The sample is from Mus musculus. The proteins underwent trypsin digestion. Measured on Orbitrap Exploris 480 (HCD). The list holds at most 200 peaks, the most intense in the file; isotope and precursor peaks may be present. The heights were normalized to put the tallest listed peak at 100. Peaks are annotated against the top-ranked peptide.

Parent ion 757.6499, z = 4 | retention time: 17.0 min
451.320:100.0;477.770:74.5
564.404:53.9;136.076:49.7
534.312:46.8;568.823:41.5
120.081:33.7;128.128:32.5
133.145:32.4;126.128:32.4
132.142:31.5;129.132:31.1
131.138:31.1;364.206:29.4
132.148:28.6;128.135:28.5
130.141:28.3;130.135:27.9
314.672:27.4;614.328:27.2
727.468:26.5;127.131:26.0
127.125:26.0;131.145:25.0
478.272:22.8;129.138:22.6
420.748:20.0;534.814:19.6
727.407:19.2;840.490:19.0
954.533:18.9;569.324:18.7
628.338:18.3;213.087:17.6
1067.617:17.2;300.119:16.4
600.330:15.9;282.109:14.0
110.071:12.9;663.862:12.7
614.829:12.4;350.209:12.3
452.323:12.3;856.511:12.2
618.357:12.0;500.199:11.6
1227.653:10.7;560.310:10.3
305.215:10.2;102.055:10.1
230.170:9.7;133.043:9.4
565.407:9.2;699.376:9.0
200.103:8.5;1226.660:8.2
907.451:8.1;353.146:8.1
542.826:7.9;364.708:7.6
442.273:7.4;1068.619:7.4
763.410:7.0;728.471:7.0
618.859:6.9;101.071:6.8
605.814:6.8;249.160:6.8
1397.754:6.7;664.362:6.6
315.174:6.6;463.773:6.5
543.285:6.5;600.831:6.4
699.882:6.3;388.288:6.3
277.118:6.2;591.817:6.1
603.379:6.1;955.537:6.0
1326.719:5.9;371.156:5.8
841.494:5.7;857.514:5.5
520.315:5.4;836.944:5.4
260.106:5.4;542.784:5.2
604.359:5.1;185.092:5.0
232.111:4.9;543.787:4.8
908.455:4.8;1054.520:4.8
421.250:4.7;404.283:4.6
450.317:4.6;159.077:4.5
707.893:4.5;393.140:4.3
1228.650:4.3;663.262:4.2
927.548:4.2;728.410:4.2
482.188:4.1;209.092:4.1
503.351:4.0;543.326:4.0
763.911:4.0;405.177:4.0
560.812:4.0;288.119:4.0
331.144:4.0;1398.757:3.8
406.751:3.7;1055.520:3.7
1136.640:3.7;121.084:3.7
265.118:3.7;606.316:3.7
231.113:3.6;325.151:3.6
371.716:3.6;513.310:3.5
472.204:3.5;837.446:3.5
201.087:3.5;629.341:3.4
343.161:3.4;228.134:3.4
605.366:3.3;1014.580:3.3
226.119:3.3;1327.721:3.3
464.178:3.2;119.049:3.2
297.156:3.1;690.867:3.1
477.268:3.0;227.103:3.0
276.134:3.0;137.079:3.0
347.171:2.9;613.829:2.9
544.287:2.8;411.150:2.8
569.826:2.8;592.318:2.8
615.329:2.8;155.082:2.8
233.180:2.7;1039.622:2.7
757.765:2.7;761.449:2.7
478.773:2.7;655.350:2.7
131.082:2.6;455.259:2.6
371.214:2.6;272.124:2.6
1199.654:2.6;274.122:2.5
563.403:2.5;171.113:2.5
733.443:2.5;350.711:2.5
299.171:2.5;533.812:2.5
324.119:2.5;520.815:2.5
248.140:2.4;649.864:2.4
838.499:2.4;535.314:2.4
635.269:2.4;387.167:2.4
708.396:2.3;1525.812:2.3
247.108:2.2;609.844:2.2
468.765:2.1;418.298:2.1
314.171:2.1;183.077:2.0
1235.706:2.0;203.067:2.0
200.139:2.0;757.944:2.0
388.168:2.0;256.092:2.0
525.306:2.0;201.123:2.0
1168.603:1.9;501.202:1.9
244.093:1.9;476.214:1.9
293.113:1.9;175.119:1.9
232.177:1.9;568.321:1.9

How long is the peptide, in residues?
Number of residues: 21.

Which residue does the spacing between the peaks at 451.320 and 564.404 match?
The gap comes to 113.084. The residue that fits is leucine or isoleucine (L/I), residue mass 113.084.

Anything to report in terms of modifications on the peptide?
Yes, this peptide carries a TMTpro tag on the N-terminus, carbamidomethylation on C8 and a TMTpro tag on K21.

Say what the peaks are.
451.32 -> y1 +K[TMTpro]; 564.40 -> y2 +I; 727.47 -> y3 +Y; 856.51 -> y4 +E; 927.55 -> y5 +A; 1014.58 -> y6 +S; 1226.66 -> y8 +PD; 613.83 -> y8^2; 442.27 -> b1 +[TMTpro]-H; 513.31 -> b2 +A; 628.34 -> b3 +D; 314.67 -> b3^2; 727.41 -> b4 +V; 364.21 -> b4^2; 840.49 -> b5 +L; 420.75 -> b5^2; 954.53 -> b6 +N; 477.77 -> b6^2; 1067.62 -> b7 +L; 534.31 -> b7^2; 1227.65 -> b8 +C[Carbamidomethyl]; 614.33 -> b8^2; 1326.72 -> b9 +V; 663.86 -> b9^2; 1397.75 -> b10 +A; 699.38 -> b10^2; 1525.81 -> b11 +Q; 763.41 -> b11^2; 836.94 -> b12^2 +F; 838.50 -> y4-H2O; 468.77 -> b6-H2O^2; 525.31 -> b7-H2O^2; 605.81 -> b8-NH3^2; 655.35 -> b9-NH3^2; 690.87 -> b10-NH3^2; 1039.62 -> a7; 1199.65 -> a8; 131.08 -> int(SA-CO); 159.08 -> int(SA); 171.11 -> int(VA); 183.08 -> int(AE-H2O); 185.09 -> int(PD-CO); 200.10 -> int(AQ); 200.14 -> int(LN-CO); 201.09 -> int(AE); 203.07 -> int(DS); 209.09 -> int(EP-H2O); 213.09 -> int(PD); 227.10 -> int(EP); 228.13 -> int(LN); 232.11 -> int(C[Carbamidomethyl]V-CO); 248.14 -> int(QF-CO); 260.11 -> int(C[Carbamidomethyl]V); 265.12 -> int(EY-CO); 274.12 -> int(LC[Carbamidomethyl]); 276.13 -> int(QF); 277.12 -> int(FE); 282.11 -> int(PDS-H2O); 288.12 -> int(SAE); 293.11 -> int(EY); 299.17 -> int(VAQ); 300.12 -> int(PDS); 331.14 -> int(C[Carbamidomethyl]VA); 347.17 -> int(AQF); 371.16 -> int(PDSA); 387.17 -> int(QFE-H2O); 388.17 -> int(NLC[Carbamidomethyl]); 405.18 -> int(QFE); 476.21 -> int(AQFE); 500.20 -> int(PDSAE); 663.26 -> int(PDSAEY); 101.07 -> imm. Q; 102.06 -> imm. E; 110.07 -> imm. H; 120.08 -> imm. F; 133.04 -> imm. C(cam); 136.08 -> imm. Y; 305.22 -> cleaved tag; 126.13 -> reporter; 127.13 -> reporter; 127.13 -> reporter; 128.13 -> reporter; 128.14 -> reporter; 129.13 -> reporter; 129.14 -> reporter; 130.14 -> reporter; 130.14 -> reporter; 131.14 -> reporter; 131.15 -> reporter; 132.14 -> reporter; 132.15 -> reporter; 133.15 -> reporter; 121.08 -> imm. F 13C; 137.08 -> imm. Y 13C; 315.17 -> b3^2 13C; 364.71 -> b4^2 13C; 421.25 -> b5^2 13C; 452.32 -> y1 13C; 478.27 -> b6^2 13C; 478.77 -> b6^2 13C2; 501.20 -> int(PDSAE) 13C; 534.81 -> b7^2 13C; 535.31 -> b7^2 13C2; 565.41 -> y2 13C; 606.32 -> b8-NH3^2 13C; 614.83 -> b8^2 13C; 615.33 -> b8^2 13C2; 629.34 -> b3 13C; 664.36 -> b9^2 13C; 699.88 -> b10^2 13C; 728.41 -> b4 13C; 728.47 -> y3 13C; 763.91 -> b11^2 13C; 837.45 -> b12^2 13C; 841.49 -> b5 13C; 857.51 -> y4 13C; 955.54 -> b6 13C; 1068.62 -> b7 13C; 1228.65 -> b8 13C; 1327.72 -> b9 13C; 1398.76 -> b10 13C

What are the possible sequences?
[TMTpro]-HADVLNLC[Carbamidomethyl]VAQFEPDSAEYIK[TMTpro] [99%]

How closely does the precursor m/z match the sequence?
By calculation the m/z is 757.6490, which means an error of +1.2 ppm.

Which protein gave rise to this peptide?
Small ribosomal subunit protein mS22 (Mrps22, Q9CXW2), residues 223 to 243.

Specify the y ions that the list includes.
y1, y2, y3, y4, y5, y6 and y8.

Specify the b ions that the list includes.
b1, b2, b3, b4, b5, b6, b7, b8, b9, b10, b11 and b12.